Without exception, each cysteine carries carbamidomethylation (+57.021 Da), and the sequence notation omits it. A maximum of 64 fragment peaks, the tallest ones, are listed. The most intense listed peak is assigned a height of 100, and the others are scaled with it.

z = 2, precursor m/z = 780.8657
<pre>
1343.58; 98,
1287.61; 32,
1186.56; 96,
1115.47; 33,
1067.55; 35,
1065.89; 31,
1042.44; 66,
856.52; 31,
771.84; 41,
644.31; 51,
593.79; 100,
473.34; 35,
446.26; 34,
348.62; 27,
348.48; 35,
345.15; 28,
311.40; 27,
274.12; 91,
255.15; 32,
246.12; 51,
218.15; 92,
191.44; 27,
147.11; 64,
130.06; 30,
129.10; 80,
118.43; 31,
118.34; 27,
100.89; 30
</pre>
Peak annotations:
| m/z | ion |
|---|---|
| 129.10 | y1-H2O |
| 147.11 | y1 |
| 218.15 | y2 |
| 246.12 | a2 |
| 274.12 | b2 |
| 446.26 | y4 |
| 593.79 | y10++ |
| 644.31 | y11++ |
| 1115.47 | b9 |
| 1186.56 | y10 |
| 1287.61 | y11 |
| 1343.58 | b11 |
Candidates, best first:
1. SWTPENREDVEAK	90%
Molecular formula: C66H101N19O25
Monoisotopic mass: 1559.7216 Da
Error: -3.0 ppm
Share of listed intensity explained: 61%
Cleavages seen: 5 of 12
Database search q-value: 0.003
Neutral mass: 1559.717 Da
Residues whose order the peaks leave open: S1-W2, P4-D9, V10-E11

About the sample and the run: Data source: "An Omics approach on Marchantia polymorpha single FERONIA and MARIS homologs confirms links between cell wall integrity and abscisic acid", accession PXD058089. This sample is of Marchantia polymorpha origin. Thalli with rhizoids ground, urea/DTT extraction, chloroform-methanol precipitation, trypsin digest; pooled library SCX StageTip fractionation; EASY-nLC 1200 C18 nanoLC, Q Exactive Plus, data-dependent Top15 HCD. Experimental condition: run type: fraction series; material: thallus with rhizoids; pooled conditions: Tak-1, Tak-2, Mpfer-1, Mpmri-1; extract: strong cation exchange fractionation; fraction: SCX fraction 8. Digestion protease: trypsin. Instrument: Q Exactive Plus (fragmentation by HCD).